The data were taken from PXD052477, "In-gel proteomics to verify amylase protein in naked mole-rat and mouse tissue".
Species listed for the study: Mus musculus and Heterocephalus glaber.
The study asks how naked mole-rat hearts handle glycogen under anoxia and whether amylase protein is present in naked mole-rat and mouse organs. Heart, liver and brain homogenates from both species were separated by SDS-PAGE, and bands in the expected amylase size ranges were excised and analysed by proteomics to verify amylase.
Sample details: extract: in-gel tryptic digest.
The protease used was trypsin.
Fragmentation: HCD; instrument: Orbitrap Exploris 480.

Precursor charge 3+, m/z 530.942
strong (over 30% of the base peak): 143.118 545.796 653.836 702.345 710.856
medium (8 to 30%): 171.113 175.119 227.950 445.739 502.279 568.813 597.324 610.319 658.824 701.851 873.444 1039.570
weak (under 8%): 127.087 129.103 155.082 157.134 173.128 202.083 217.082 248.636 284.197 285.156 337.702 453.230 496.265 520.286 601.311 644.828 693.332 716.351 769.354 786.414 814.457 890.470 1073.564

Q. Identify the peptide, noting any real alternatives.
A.
  GLNSESISEETLRR (0.99)

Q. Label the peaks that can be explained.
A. 175.12 is y1, 337.70 is y5 2+, 890.47 is y7, 445.74 is y7 2+, 502.28 is y8 2+, 545.80 is y9 2+, 610.32 is y10 2+, 653.84 is y11 2+, 710.86 is y12 2+, 171.11 is b2, 285.16 is b3, 786.41 is y6-NH3, 873.44 is y7-NH3, 1073.56 is y9-NH3, 601.31 is y10-H2O 2+, 644.83 is y11-H2O 2+, 701.85 is y12-H2O 2+, 702.35 is y12-NH3 2+, 143.12 is a2, 202.08 is internal NS, 217.08 is internal SE

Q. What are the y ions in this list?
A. y1, y5, y7, y8, y9, y10, y11 and y12.